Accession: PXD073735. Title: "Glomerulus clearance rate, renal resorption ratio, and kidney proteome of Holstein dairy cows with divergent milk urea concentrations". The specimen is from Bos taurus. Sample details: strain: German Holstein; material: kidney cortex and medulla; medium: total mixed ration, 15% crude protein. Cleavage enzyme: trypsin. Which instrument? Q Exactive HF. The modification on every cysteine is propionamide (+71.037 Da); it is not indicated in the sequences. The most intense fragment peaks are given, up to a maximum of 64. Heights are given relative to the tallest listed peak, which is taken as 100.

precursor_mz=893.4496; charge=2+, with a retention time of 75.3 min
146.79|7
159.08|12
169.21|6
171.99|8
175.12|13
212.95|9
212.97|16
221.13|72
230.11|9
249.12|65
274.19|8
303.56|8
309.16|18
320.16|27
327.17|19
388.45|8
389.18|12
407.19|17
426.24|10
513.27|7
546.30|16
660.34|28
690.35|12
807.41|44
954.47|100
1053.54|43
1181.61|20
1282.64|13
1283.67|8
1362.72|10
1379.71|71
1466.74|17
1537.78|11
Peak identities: 175.12 = y1, 274.19 = y2, 546.30 = y5, 660.34 = y6, 807.41 = y7, 954.47 = y8, 1053.54 = y9, 1181.61 = y10, 1282.64 = y11, 1379.71 = y12, 690.35 = y12^2, 1466.74 = y13, 1537.78 = y14, 249.12 = b2, 320.16 = b3, 407.19 = b4, 389.18 = b4-H2O, 221.13 = a2, 159.08 = internal AS, 230.11 = internal TQ, 309.16 = internal PTQ-H2O, 327.17 = internal PTQ, 426.24 = internal PTQV
Likeliest peptide: TFASPTQVFFNSANVR - very high
PTMs: none; Explained intensity: 88%; Organism: Bos taurus; Precursor neutral mass: 1784.885 Da; Residues the ladder does not order: T1-F2, S12-N14